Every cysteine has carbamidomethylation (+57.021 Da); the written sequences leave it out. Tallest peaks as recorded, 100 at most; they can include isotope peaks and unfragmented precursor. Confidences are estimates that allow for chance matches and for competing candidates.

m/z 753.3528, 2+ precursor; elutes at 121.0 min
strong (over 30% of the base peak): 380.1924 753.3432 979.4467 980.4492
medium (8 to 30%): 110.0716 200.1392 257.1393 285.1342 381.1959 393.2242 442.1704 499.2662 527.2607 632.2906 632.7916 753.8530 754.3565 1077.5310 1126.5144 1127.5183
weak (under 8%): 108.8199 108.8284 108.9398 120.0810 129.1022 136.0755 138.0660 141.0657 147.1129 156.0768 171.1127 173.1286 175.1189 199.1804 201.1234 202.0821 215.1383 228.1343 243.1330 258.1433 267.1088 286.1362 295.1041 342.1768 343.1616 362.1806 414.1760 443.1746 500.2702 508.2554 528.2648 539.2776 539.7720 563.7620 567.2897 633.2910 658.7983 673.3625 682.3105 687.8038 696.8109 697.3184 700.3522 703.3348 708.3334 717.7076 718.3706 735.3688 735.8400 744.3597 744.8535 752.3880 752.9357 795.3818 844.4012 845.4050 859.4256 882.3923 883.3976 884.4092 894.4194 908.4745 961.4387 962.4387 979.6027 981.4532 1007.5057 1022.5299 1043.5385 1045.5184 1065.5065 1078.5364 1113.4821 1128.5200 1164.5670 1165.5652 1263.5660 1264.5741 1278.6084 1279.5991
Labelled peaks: 110.07 imm H, 120.08 imm F, 175.12 y1, 215.14 a2, 243.13 b2, 257.14 int. HF-28, 258.14 int. HF-28 iso1, 267.11 int. EH, 285.13 int. HF, 286.14 int. HF iso1, 343.16 int. PSSA, 362.18 b3-18, 380.19 b3, 381.20 b3 iso1, 393.22 y3, 414.18 int. EHF, 499.27 a4, 500.27 a4 iso1, 508.26 y4, 527.26 b4, 528.26 b4 iso1, 563.76 y10^2, 632.29 y11^2, 632.79 y11^2 iso1, 633.29 y11^2 iso2, 687.80 y12-18^2, 696.81 y12^2, 697.32 y12^2 iso1, 708.33 y6, 882.39 y8, 883.40 y8 iso1, 961.44 y9-18, 962.44 y9-18 iso1, 979.45 y9, 980.45 y9 iso1, 981.45 y9 iso2, 1113.48 b10, 1126.51 y10, 1127.52 y10 iso1, 1128.52 y10 iso2, 1263.57 y11, 1264.57 y11 iso1
Candidates, best first:
* IEHFPSSAEDFAR (prob. 99%)
PTMs: none | Calculated monoisotopic mass: 1504.6947 Da | Explained intensity: 66% | Bond coverage: 9 of 12 | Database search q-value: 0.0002 | Precursor neutral mass: 1504.691 Da | Residues the ladder does not order: A8-E9, F11-A12

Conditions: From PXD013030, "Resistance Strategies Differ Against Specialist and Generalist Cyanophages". The sample: organism: Synechococcus; treatment: uninfected. Digest: trypsin. Instrument: Q Exactive (fragmentation by HCD).